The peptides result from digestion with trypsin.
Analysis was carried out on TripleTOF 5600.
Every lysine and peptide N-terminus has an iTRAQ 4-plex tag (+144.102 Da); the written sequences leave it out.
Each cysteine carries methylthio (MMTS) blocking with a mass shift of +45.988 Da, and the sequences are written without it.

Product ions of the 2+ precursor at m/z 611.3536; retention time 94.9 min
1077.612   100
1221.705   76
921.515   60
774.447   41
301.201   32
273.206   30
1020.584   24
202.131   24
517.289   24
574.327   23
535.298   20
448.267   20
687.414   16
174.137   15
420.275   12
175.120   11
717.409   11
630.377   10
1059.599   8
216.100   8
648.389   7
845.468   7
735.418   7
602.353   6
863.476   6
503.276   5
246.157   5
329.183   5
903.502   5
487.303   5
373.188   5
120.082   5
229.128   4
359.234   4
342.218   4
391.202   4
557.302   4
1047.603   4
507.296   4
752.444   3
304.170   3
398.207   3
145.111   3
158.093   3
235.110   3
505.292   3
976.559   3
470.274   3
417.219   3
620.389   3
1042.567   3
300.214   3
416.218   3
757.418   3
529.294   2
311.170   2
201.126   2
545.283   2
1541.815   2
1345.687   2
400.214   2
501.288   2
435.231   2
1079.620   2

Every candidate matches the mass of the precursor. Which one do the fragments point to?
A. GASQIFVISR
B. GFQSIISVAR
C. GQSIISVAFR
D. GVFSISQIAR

Answer: D

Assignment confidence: very high
Peak labels: {"imm. F": 120.082, "tag ion": 145.111, "y1-NH3": 158.093, "a1": 174.137, "y1": 175.120, "int SI": 201.126, "b1": 202.131, "int SQ": 216.100, "y2-NH3": 229.128, "int FS": 235.110, "y2": 246.157, "a2": 273.206, "b2": 301.201, "int ISQ-H2O": 311.170, "int ISQ": 329.183, "y3-NH3": 342.218, "y3": 359.234, "a3": 420.275, "b3": 448.267, "y4-NH3": 470.274, "y4": 487.303, "b4-H2O": 517.289, "b4": 535.298, "y5-NH3": 557.302, "y5": 574.327, "parent-H2O++": 602.353, "a5": 620.389, "b5-H2O": 630.377, "b5": 648.389, "y6": 687.414, "b6-H2O": 717.409, "b6": 735.418, "y7-NH3": 757.418, "y7": 774.447, "b7-H2O": 845.468, "b7": 863.476, "y8-H2O": 903.502, "y8": 921.515, "b8": 976.559, "y9": 1020.584, "b9": 1047.603, "parent": 1221.705}